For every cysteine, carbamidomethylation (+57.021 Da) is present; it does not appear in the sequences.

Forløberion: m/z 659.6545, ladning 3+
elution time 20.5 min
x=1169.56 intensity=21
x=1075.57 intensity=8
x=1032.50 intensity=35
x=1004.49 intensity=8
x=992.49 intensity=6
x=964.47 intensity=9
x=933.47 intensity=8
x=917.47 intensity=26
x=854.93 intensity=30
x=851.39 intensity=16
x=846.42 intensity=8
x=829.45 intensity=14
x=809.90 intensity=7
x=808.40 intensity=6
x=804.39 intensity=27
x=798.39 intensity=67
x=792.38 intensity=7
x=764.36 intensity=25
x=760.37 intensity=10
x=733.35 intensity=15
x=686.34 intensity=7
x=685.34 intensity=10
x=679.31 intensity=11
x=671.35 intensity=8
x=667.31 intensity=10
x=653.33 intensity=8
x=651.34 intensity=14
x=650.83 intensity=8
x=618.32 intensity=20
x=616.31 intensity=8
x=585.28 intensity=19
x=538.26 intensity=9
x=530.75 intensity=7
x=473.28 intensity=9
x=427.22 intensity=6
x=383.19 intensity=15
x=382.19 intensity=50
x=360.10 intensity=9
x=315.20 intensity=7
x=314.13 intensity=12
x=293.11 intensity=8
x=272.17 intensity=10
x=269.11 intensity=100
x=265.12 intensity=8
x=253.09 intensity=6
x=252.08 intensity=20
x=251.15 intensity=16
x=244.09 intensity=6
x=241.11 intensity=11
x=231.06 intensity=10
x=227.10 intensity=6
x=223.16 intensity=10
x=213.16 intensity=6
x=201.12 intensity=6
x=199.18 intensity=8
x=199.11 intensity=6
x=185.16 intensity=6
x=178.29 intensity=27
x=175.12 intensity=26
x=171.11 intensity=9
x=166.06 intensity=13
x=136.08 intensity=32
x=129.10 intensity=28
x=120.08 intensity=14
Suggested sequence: MHLPESLHDLADNETVR, probability 99%
PTMs: none
Precursor mass error: -0.3 ppm
Explained intensity: 57%
Backbone bonds with an ion: 10 of 16
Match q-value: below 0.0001
Source protein: Synaptogyrin-4 (Syngr4, Q9Z1L2)
Position in protein: 1-17
Neutral mass: 1975.942 Da
Residues the ladder does not order: M1-H2, P4-E5, S6-L7, N13-V16
Identified fragments: y_1+ 175.12 | int. PE-CO 199.11 | int. SL 201.12 | int. HL-CO 223.16 | int. PE 227.10 | a_2+ 241.11 | int. NE 244.09 | int. HL 251.15 | int. HD 253.09 | b_2+ 269.11 | int. PES 314.13 | b_3+ 382.19 | int. LPES 427.22 | b_9++ 530.75 | y_10++ 585.28 | y_5+ 618.32 | int. PESLHD 679.31 | y_12++ 685.34 | y_6+ 733.35 | y_14++ 798.39 | y_7+ 804.39 | b_7+ 808.40 | y_15-NH3++ 846.42 | y_15++ 854.93 | y_8+ 917.47 | y_9+ 1032.50 | y_10+ 1169.56

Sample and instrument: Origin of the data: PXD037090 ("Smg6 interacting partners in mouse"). The sample originates from Mus musculus. The sample: material: chromatoid body from testis; genotype: control (Smg6 floxed, Ngn3-Cre negative); extract: DDX4 immunoprecipitation (chromatoid body isolation). Proteolysis: trypsin. Fragmentation: HCD; instrument: LTQ Orbitrap Elite.